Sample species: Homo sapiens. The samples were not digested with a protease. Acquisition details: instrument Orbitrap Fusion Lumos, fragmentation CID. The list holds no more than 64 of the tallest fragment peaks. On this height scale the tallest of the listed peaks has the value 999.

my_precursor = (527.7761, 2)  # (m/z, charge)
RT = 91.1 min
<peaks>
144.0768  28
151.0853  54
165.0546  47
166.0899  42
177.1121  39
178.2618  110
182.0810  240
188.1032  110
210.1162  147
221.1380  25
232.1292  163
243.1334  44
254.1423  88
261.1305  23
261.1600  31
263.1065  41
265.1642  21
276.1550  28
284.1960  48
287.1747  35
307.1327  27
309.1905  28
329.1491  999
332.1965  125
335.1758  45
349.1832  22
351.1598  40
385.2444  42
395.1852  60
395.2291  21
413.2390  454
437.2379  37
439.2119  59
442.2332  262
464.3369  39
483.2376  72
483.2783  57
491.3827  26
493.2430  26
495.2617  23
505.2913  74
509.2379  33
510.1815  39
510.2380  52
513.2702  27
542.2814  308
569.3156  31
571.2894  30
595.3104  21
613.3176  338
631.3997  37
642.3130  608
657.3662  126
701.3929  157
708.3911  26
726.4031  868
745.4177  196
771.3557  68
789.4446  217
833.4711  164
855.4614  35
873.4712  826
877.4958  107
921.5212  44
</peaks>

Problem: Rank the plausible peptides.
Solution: GLLEEALFY
How sure: very high, 99%
Next best: none found

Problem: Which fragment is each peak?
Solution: y1 182.0810, int LE 243.1334, int LF 261.1600, b3 284.1960, y2 329.1491, int ALF 332.1965, a4 385.2444, b4-H2O 395.2291, b4 413.2390, y3 442.2332, y4-H2O 495.2617, y4 513.2702, b5 542.2814, b6-H2O 595.3104, b6 613.3176, y5 642.3130, b7-H2O 708.3911, b7 726.4031, y6 771.3557, b8-H2O 855.4614, b8 873.4712

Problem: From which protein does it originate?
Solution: Histone-lysine N-methyltransferase SMYD3 (SMYD3, Q9H7B4), residues 342 to 350.

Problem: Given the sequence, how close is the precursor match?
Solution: m/z calculated: 527.7764. Resulting error: -0.6 ppm.